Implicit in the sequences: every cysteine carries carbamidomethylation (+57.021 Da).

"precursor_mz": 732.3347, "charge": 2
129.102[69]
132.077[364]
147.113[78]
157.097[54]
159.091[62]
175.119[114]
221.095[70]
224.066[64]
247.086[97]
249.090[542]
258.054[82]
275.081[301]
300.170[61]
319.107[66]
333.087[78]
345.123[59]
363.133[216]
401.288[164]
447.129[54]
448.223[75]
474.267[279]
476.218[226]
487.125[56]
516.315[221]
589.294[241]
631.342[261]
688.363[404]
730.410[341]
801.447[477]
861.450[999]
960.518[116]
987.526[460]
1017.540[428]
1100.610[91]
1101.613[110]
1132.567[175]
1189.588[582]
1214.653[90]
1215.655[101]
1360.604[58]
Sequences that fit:
#1 NCGDGVMVDDIIR	99%
Modified residues: only the fixed ones
Molecular formula: C58H98N18O22S2
Monoisotopic mass: 1462.6544 Da
Mass error: +0.3 ppm
Cleavages seen: 10 of 12
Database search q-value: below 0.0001
Organism: Prevotella intermedia
Residues whose order the peaks leave open: N1-C2
Peaks accounted for:
129.102[69] [internal-GV-CO]
132.077[364] [none]
147.113[78] [none]
157.097[54] [internal-GV]
159.091[62] [none]
175.119[114] [y1]
221.095[70] [none]
224.066[64] [none]
247.086[97] [a2]
249.090[542] [none]
258.054[82] [b2-NH3]
275.081[301] [b2]
300.170[61] [none]
319.107[66] [none]
333.087[78] [internal-CGD]
345.123[59] [none]
363.133[216] [none]
401.288[164] [y3]
447.129[54] [b4]
448.223[75] [none]
474.267[279] [none]
476.218[226] [none]
487.125[56] [b5-NH3]
516.315[221] [y4]
589.294[241] [none]
631.342[261] [y5]
688.363[404] [none]
730.410[341] [y6]
801.447[477] [none]
861.450[999] [y7]
960.518[116] [y8]
987.526[460] [none]
1017.540[428] [y9]
1100.610[91] [none]
1101.613[110] [none]
1132.567[175] [y10]
1189.588[582] [y11]
1214.653[90] [none]
1215.655[101] [none]
1360.604[58] [none]
Likely also present: M[+15.9949]TNLWIVDGNGVK/2 at m/z 731.87, with 147.113 -> y1, 249.090 -> b2, 363.133 -> b3, 474.267 -> y5, 476.218 -> b4, 589.294 -> y6, 688.363 -> y7, 801.447 -> y8, 987.526 -> y9, 1100.610 -> y10, 1214.653 -> y11

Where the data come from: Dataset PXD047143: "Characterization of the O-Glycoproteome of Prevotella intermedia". The biological source of the sample is Prevotella intermedia ATCC 25611 = DSM 20706. Sample conditions: strain: ATCC 25611. The peptides result from digestion with trypsin. The mass spectrometer was Orbitrap Fusion Lumos.